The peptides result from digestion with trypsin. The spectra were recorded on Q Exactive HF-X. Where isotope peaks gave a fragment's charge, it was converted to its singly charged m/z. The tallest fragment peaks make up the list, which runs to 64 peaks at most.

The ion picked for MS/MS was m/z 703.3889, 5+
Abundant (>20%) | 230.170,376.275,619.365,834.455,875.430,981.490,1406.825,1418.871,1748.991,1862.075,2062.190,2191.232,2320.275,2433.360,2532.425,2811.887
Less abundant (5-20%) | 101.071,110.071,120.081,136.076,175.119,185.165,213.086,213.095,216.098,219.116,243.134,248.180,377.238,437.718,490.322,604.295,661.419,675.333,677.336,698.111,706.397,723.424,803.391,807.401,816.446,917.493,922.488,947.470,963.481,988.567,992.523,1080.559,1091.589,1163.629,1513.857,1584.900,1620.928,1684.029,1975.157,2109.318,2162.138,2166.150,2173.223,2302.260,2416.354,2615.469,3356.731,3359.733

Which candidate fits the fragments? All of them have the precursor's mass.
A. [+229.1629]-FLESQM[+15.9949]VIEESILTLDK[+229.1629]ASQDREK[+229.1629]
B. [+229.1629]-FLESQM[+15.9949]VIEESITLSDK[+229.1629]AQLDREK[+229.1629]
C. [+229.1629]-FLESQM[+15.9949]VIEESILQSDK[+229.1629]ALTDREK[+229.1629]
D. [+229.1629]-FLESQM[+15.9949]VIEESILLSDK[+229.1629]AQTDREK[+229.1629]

Option C. b and y ions that find a matching peak: 17 for A, 16 for B, 19 for C and 17 for D.

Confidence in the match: near certain
Peaks accounted for: y1 = 376.275, y3 = 661.419, y8 = 1418.871, y10 = 1620.928, y11 = 1748.991, y12 = 1862.075, y13 = 1975.157, y14 = 2062.190, y15 = 2191.232, y16 = 2320.275, y17 = 2433.360, y18 = 2532.425, b1 = 377.238, b2 = 490.322, b3 = 619.365, b4 = 706.397, b5 = 834.455, b6 = 981.490, b7 = 1080.559, y15-H2O = 2173.223, y16-H2O = 2302.260, y19-CH4SO = 2615.469, b5-H2O = 816.446, b6-CH4SO = 917.493, b6-H2O = 963.481, internal-SQ = 216.098, internal-LE = 243.134, imm. Q = 101.071, imm. F = 120.081, intact tag = 230.170